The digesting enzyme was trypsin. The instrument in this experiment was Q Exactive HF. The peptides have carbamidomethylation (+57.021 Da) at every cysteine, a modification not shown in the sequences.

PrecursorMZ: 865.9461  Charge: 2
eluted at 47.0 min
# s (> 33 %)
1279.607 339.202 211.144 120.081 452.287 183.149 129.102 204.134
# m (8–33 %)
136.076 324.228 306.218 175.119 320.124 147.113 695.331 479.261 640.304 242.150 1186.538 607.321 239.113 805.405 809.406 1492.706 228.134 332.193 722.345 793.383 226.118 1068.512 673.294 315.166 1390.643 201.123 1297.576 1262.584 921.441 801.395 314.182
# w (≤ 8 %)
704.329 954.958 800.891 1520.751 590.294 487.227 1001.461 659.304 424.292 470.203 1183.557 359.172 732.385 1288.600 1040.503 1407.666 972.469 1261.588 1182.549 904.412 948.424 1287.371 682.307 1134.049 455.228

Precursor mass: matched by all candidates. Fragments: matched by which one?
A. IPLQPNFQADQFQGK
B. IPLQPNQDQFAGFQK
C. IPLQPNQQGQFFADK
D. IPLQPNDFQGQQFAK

Choose A, IPLQPNFQADQFQGK.

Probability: 99%
Peak labels:
* 147.11 = y1
* 204.13 = y2
* 332.19 = y3
* 479.26 = y4
* 607.32 = y5
* 722.35 = y6
* 793.38 = y7
* 921.44 = y8
* 1068.51 = y9
* 1182.55 = y10
* 1279.61 = y11
* 640.30 = y11²⁺
* 1407.67 = y12
* 1520.75 = y13
* 809.41 = y14²⁺
* 211.14 = b2
* 324.23 = b3
* 452.29 = b4
* 129.10 = y1-H2O
* 314.18 = y3-H2O
* 315.17 = y3-NH3
* 590.29 = y5-NH3
* 904.41 = y8-NH3
* 1261.59 = y11-H2O
* 1262.58 = y11-NH3
* 1390.64 = y12-NH3
* 695.33 = y12-H2O²⁺
* 800.89 = y14-NH3²⁺
* 306.22 = b3-H2O
* 183.15 = a2
* 424.29 = a4
* 226.12 = int QP
* 242.15 = int LQ
* 339.20 = int PLQ
* 359.17 = int PNF
* 487.23 = int QPNF
* 673.29 = int PNFQAD
* 120.08 = immonium F
* 801.40 = y14-NH3²⁺+i
* 1183.56 = y10+i